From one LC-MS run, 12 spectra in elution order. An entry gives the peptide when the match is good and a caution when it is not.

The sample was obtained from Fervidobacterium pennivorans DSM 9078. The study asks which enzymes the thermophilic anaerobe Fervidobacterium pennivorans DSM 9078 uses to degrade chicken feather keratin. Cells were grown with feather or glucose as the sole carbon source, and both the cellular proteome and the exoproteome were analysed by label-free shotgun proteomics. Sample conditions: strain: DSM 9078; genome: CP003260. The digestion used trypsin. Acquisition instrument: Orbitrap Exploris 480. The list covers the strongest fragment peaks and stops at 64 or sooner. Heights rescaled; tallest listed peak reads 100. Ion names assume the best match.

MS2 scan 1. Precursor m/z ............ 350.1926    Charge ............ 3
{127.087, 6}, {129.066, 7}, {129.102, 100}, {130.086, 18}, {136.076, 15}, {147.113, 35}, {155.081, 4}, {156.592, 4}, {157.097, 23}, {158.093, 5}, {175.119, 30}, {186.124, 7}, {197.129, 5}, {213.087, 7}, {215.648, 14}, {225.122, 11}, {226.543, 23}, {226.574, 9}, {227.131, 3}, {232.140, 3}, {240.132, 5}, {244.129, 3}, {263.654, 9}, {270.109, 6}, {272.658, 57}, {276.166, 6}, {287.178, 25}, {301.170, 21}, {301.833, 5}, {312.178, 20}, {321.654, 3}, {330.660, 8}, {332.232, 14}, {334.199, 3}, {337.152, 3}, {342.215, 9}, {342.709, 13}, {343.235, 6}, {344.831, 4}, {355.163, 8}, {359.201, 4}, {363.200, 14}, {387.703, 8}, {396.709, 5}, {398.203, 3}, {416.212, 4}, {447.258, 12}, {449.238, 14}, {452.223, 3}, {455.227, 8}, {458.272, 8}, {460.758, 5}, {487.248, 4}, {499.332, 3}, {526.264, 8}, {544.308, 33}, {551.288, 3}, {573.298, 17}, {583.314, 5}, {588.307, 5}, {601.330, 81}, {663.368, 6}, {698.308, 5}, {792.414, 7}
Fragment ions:
| m/z | ion |
|---|---|
| 175.119 | y1 |
| 312.178 | y2 |
| 156.592 | y2^2 |
| 449.238 | y3 |
| 225.122 | y3^2 |
| 663.368 | y5 |
| 792.414 | y6 |
| 396.709 | y6^2 |
| 460.758 | y7^2 |
| 129.066 | b2 |
| 487.248 | b5 |
| 244.129 | b5^2 |
| 158.093 | y1-NH3 |
| 544.308 | y4-H2O |
| 387.703 | y6-H2O^2 |
| 240.132 | b3-NH3 |
| 583.314 | b6-NH3 |
Best match: GAKETIHHR - 99%

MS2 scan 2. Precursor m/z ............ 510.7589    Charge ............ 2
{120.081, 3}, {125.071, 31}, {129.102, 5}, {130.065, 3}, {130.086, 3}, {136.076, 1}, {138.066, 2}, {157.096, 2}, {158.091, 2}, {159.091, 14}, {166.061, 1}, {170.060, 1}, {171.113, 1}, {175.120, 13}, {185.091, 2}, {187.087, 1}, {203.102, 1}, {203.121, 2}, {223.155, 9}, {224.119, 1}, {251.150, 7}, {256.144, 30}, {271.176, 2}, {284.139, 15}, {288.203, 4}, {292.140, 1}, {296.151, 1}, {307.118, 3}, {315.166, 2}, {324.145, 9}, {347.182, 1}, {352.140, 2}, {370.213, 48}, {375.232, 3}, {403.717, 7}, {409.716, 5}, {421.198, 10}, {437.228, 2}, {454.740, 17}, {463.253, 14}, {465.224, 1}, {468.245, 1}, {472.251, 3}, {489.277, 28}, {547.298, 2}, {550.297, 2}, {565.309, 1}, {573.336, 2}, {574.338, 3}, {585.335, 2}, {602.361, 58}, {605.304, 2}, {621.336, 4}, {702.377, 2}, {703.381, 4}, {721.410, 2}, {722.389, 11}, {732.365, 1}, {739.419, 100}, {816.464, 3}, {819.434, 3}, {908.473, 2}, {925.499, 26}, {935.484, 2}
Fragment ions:
| m/z | ion |
|---|---|
| 288.203 | y2 |
| 550.297 | y4 |
| 621.336 | y5 |
| 722.389 | y6 |
| 819.434 | y7 |
| 271.176 | y2-NH3 |
| 120.081 | immonium F |
Best match: GGSPTAFDRL - 85%

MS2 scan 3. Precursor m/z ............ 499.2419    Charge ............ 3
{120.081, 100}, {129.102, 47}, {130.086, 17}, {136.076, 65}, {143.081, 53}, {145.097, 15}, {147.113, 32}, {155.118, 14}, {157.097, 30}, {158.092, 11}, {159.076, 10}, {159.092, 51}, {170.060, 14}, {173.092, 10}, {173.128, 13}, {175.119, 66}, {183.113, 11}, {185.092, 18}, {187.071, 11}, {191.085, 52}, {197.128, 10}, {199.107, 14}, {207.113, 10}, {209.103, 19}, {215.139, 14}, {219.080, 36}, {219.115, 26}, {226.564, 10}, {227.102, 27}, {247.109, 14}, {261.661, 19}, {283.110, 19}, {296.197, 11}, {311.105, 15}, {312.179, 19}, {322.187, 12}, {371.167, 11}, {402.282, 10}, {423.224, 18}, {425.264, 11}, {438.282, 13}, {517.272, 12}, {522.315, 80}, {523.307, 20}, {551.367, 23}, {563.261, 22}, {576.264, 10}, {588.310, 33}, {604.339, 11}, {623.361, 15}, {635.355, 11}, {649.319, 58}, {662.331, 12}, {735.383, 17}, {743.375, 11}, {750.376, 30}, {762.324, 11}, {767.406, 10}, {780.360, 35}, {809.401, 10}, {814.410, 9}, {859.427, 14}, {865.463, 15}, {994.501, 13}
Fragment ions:
| m/z | ion |
|---|---|
| 175.119 | y1 |
| 312.179 | y2 |
| 425.264 | y3 |
| 522.315 | y4 |
| 261.661 | y4^2 |
| 623.361 | y5 |
| 865.463 | y8 |
| 994.501 | y9 |
| 185.092 | b2 |
| 371.167 | b3 |
| 158.092 | y1-NH3 |
| 157.097 | a2 |
| 159.092 | immonium W |
Best match: SPWMEGGQTPLHR - 99%

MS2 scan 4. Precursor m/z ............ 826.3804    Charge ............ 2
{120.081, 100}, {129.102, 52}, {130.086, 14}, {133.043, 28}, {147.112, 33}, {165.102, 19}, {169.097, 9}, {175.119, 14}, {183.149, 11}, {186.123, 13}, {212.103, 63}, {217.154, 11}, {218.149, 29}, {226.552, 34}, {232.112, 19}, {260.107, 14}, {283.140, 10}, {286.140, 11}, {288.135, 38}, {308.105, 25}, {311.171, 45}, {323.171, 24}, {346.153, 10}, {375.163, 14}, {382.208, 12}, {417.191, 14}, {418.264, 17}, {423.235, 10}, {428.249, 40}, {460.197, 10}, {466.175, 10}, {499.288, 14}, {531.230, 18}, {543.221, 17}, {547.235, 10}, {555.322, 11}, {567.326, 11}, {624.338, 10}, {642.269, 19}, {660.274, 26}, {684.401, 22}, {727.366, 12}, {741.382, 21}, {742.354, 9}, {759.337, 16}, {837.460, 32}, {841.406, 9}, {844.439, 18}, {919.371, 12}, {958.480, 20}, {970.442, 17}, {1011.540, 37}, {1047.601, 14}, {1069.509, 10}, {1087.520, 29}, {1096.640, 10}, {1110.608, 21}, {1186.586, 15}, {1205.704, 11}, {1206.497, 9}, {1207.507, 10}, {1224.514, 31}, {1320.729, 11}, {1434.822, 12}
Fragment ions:
| m/z | ion |
|---|---|
| 217.154 | y2 |
| 428.249 | y4 |
| 499.288 | y5 |
| 684.401 | y7 |
| 844.439 | y8 |
| 958.480 | y9 |
| 1087.520 | y10 |
| 1186.586 | y11 |
| 466.175 | b4 |
| 1224.514 | b11 |
| 1069.509 | y10-H2O |
| 288.135 | b3-H2O |
| 547.235 | b5-H2O |
| 1206.497 | b11-H2O |
| 283.140 | internal-APN |
| 311.171 | internal-PNV |
| 346.153 | internal-C[+57.0215]GK |
| 382.208 | internal-APNV |
| 417.191 | internal-C[+57.0215]GKA |
| 460.197 | internal-NC[+57.0215]GK |
| 120.081 | immonium F |
| 133.043 | immonium C(cam) |
| 1207.507 | b11-H2O M+1 |
Best match: GTFC[+57.0215]VENC[+57.0215]GKAPNVV - 99%

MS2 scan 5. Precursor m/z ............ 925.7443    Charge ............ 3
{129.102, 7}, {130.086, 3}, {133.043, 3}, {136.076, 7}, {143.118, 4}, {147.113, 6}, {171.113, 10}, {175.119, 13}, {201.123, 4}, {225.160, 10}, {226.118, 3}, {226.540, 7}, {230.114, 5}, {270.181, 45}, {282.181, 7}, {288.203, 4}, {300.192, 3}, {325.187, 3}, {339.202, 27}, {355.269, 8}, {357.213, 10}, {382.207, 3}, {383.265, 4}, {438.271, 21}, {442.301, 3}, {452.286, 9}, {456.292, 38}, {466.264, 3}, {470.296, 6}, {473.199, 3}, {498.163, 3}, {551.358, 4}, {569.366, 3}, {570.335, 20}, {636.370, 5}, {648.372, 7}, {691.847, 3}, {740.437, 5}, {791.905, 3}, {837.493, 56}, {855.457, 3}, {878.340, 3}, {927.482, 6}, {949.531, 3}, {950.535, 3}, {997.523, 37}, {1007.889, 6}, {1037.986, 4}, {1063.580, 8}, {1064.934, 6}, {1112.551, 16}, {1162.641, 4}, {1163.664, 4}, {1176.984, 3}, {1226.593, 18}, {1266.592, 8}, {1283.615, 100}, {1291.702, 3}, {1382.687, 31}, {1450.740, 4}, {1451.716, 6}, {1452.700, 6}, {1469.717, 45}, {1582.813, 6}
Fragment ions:
| m/z | ion |
|---|---|
| 147.113 | y1 |
| 648.372 | y5 |
| 878.340 | b14^2 |
| 1007.889 | b16^2 |
| 1176.984 | b19^2 |
| 129.102 | y1-H2O |
| 130.086 | y1-NH3 |
| 133.043 | immonium C(cam) |
| 136.076 | immonium Y |
Best match: C[+39.9949]VEC[+57.0215]GIC[+57.0215]VDRC[+57.0215]PEHMQIPQYIK - 30%

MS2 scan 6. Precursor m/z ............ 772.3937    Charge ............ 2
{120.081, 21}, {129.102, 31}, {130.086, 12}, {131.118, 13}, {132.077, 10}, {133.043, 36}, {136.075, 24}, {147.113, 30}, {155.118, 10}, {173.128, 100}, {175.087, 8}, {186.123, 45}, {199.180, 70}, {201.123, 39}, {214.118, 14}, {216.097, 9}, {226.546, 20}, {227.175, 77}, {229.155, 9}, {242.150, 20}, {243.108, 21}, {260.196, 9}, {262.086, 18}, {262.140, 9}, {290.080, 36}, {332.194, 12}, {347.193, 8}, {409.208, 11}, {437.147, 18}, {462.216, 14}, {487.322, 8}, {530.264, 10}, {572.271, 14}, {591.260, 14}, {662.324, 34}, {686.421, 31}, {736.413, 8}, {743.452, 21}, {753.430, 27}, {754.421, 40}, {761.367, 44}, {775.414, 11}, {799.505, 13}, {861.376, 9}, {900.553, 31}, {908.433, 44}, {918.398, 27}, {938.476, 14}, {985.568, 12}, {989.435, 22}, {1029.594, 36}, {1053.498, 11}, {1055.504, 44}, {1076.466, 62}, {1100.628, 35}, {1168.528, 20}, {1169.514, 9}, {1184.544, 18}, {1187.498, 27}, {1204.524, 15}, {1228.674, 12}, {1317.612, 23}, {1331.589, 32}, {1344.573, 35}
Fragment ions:
| m/z | ion |
|---|---|
| 147.113 | y1 |
| 262.140 | y2 |
| 409.208 | y3 |
| 572.271 | y4 |
| 861.376 | y6 |
| 918.398 | y7 |
| 989.435 | y8 |
| 1076.466 | y9 |
| 1204.524 | y10 |
| 1317.612 | y11 |
| 227.175 | b2 |
| 129.102 | y1-H2O |
| 130.086 | y1-NH3 |
| 1187.498 | y10-NH3 |
| 199.180 | a2 |
| 216.097 | internal-SAG |
| 120.081 | immonium F |
| 136.075 | immonium Y |
Best match: ILLQSAGSW[+15.9949]YFDK - 75%

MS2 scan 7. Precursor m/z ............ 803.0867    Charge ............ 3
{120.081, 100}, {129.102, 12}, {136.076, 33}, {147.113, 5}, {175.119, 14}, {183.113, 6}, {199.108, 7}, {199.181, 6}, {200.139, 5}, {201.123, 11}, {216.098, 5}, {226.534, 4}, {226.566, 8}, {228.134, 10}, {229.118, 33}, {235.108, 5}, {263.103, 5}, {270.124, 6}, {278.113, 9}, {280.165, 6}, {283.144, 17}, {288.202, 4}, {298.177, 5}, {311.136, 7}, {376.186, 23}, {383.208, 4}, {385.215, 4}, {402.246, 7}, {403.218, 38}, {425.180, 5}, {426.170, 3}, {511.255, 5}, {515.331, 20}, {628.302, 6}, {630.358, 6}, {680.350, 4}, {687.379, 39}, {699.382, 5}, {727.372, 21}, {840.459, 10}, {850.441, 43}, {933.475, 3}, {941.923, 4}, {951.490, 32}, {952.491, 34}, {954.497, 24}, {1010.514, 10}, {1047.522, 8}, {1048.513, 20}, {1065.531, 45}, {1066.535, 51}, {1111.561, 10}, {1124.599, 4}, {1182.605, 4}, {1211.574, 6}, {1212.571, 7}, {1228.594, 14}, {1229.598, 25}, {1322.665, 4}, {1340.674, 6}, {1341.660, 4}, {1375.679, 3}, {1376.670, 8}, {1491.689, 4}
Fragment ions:
| m/z | ion |
|---|---|
| 147.113 | y1 |
| 1010.514 | y9 |
| 1111.561 | y10 |
| 1182.605 | y11 |
| 1340.674 | y13 |
| 628.302 | b6 |
| 727.372 | b7 |
| 840.459 | b8 |
| 954.497 | b9 |
| 1124.599 | b11 |
| 699.382 | b14^2 |
| 129.102 | y1-H2O |
| 1322.665 | y13-H2O |
| 120.081 | immonium F |
Best match: ERGDGLVINIGTATGTTTNELFK - 90%

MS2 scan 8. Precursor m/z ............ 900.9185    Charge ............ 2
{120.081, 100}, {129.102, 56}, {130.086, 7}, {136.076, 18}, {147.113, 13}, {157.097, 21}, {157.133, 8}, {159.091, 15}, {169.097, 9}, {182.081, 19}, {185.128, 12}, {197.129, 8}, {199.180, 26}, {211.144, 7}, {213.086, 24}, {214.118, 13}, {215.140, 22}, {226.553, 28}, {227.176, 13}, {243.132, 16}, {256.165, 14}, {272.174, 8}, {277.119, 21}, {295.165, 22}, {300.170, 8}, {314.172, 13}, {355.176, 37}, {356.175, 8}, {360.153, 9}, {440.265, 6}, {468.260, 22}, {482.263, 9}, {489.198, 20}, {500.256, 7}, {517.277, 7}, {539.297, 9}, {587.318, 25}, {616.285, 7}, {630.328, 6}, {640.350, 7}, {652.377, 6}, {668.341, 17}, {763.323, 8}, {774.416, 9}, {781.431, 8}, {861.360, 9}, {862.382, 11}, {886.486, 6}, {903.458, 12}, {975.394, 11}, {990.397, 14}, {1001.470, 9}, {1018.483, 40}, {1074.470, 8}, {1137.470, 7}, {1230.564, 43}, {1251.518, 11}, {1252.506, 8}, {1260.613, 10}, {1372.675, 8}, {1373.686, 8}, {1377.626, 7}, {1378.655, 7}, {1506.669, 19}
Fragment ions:
| m/z | ion |
|---|---|
| 182.081 | y1 |
| 295.165 | y2 |
| 157.097 | b2 |
| 256.165 | b3 |
| 517.277 | b5 |
| 774.416 | b7 |
| 903.458 | b8 |
| 1018.483 | b9 |
| 1230.564 | b11 |
| 1377.626 | b12 |
| 1506.669 | b13 |
| 500.256 | b5-NH3 |
| 129.102 | a2 |
| 213.086 | internal-DP |
| 214.118 | internal-VN |
| 215.140 | internal-EI-CO |
| 243.132 | internal-EI |
| 277.119 | internal-FE |
| 360.153 | internal-PDF |
| 489.198 | internal-PDFE |
| 120.081 | immonium F |
| 136.076 | immonium Y |
Best match: GVVNFKEEDPDFEIY - 99%

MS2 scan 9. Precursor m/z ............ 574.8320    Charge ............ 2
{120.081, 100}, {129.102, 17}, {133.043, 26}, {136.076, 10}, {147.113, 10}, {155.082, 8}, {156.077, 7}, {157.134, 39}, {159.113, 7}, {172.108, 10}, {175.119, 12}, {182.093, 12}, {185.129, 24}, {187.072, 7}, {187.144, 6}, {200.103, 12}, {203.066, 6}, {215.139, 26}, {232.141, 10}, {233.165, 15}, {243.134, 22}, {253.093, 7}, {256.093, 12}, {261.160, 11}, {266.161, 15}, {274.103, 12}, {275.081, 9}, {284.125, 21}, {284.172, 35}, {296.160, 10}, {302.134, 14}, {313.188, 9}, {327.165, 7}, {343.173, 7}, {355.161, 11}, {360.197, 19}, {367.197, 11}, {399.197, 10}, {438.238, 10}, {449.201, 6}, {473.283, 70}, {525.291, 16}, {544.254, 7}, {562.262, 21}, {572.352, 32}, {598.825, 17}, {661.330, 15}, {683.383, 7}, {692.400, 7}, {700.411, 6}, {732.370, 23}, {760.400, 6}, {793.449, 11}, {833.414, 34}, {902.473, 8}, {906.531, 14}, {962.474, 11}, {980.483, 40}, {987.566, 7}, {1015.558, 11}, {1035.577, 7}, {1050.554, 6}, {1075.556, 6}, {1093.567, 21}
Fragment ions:
| m/z | ion |
|---|---|
| 147.113 | y1 |
| 692.400 | y6 |
| 793.449 | y7 |
| 906.531 | y8 |
| 1035.577 | y9 |
| 243.134 | b2 |
| 129.102 | y1-H2O |
| 215.139 | a2 |
| 120.081 | immonium F |
Best match: IELTFVDALK - 85%

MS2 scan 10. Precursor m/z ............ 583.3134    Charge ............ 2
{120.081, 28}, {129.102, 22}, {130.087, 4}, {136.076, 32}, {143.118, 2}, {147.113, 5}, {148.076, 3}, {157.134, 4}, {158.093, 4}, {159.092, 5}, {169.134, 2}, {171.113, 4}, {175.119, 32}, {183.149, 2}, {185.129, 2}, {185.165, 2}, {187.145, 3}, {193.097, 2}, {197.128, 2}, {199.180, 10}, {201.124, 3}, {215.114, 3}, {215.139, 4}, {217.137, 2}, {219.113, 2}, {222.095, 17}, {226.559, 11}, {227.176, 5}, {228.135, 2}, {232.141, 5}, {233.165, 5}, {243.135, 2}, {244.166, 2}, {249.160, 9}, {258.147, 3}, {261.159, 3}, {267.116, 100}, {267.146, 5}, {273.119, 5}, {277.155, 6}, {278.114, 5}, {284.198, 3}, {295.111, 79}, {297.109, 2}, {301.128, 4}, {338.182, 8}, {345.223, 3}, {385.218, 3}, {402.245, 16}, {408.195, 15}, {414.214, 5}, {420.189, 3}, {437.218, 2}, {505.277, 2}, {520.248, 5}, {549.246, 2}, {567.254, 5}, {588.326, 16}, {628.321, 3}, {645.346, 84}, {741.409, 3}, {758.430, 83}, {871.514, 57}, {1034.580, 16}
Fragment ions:
| m/z | ion |
|---|---|
| 175.119 | y1 |
| 232.141 | y2 |
| 345.223 | y3 |
| 402.245 | y4 |
| 588.326 | y5 |
| 645.346 | y6 |
| 758.430 | y7 |
| 871.514 | y8 |
| 1034.580 | y9 |
| 295.111 | b2 |
| 408.195 | b3 |
| 158.093 | y1-NH3 |
| 215.114 | y2-NH3 |
| 385.218 | y4-NH3 |
| 628.321 | y6-NH3 |
| 741.409 | y7-NH3 |
| 267.116 | a2 |
| 143.118 | internal-LG-CO |
| 171.113 | internal-LG |
| 199.180 | internal-IL-CO |
| 227.176 | internal-IL |
| 228.135 | internal-GIG |
| 249.160 | internal-YI-CO |
| 277.155 | internal-YI |
| 284.198 | internal-ILG |
| 301.128 | internal-GWG |
| 414.214 | internal-LGWG |
| 136.076 | immonium Y |
| 159.092 | immonium W |
Best match: MYILGWGIGR - 99%

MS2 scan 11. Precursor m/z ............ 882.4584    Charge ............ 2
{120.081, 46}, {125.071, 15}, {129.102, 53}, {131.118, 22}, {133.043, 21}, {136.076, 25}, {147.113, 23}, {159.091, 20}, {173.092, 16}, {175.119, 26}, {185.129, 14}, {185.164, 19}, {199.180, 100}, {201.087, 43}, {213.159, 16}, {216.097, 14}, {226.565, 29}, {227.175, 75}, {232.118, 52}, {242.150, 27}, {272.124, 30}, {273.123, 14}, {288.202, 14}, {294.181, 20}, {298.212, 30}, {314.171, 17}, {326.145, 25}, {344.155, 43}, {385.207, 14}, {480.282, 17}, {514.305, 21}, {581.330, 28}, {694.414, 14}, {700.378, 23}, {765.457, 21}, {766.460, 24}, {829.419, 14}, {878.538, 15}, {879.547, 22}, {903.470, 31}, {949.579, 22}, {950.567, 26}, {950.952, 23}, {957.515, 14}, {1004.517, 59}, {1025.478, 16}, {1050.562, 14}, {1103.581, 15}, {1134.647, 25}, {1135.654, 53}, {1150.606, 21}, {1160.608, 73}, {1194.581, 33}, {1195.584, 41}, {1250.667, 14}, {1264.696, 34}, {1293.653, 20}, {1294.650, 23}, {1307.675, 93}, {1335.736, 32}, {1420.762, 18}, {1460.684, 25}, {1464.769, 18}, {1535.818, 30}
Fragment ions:
| m/z | ion |
|---|---|
| 175.119 | y1 |
| 288.202 | y2 |
| 903.470 | y9 |
| 1004.517 | y10 |
| 1103.581 | y11 |
| 1160.608 | y12 |
| 1307.675 | y13 |
| 1420.762 | y14 |
| 216.097 | b3 |
| 344.155 | b5 |
| 829.419 | y8-NH3 |
| 326.145 | b5-H2O |
| 242.150 | internal-GAI |
| 272.124 | internal-EAA |
| 385.207 | internal-EAAL |
| 120.081 | immonium F |
Best match: SGAGAIFGVTGGVMEAALR - 99%

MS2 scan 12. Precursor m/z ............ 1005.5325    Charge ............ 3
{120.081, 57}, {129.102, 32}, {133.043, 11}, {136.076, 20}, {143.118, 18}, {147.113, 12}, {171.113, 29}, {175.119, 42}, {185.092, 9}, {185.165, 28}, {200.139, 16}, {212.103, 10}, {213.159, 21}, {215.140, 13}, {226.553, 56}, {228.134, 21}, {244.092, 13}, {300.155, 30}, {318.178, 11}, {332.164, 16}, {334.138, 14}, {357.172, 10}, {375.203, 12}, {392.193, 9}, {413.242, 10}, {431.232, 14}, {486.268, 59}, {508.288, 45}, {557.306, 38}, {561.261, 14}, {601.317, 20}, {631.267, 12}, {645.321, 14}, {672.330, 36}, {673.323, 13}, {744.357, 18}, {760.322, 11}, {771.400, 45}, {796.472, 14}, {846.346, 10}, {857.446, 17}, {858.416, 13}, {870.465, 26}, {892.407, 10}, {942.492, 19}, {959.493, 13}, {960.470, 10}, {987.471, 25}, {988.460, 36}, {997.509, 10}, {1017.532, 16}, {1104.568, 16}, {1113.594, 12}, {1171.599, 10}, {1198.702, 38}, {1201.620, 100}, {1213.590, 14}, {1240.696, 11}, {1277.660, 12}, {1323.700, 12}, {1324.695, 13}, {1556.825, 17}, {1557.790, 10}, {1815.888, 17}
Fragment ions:
| m/z | ion |
|---|---|
| 147.113 | y1 |
| 942.492 | y8 |
| 1323.700 | y13 |
| 244.092 | b3 |
| 357.172 | b4 |
| 997.509 | b11 |
| 129.102 | y1-H2O |
| 120.081 | immonium F |
| 1324.695 | y13 M+1 |
Best match: GADIVVGEGQALGVTPNLGGPGIGFFTTLEK - 40%